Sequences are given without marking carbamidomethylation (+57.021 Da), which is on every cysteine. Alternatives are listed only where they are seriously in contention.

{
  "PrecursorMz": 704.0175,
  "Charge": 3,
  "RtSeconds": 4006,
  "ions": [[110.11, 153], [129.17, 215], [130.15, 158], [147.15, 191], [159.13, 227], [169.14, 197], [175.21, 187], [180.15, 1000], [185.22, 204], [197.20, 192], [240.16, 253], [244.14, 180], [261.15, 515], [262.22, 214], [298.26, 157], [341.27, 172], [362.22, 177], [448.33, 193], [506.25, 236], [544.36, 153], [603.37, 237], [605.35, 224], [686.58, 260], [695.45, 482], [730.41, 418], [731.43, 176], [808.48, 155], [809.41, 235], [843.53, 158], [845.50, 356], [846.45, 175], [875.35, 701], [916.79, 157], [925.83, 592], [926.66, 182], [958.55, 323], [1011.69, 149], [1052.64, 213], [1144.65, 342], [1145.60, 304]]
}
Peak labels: y1 (175.21), y4 (544.36), y7 (845.50), y8 (958.55), y9 (1144.65), y15++ (875.35), y16++ (925.83), b2 (261.15), b3 (362.22), y6 or b7 (730.41), Imm-H (110.11), Imm-W (159.13), y7 13C (846.45), y9 13C (1145.60)
What it could be:
1. LM[+15.9949]TPVDGHVWLDGEQIQR (confidence 90%)
Calculated monoisotopic mass: 2109.0313 Da
Cleavages seen: 7 of 17
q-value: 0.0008

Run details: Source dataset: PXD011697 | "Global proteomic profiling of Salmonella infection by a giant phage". The peptides result from digestion with trypsin. Mass spectrometer: Orbitrap Fusion Lumos. Fragment m/z values are accurate only to about 0.5.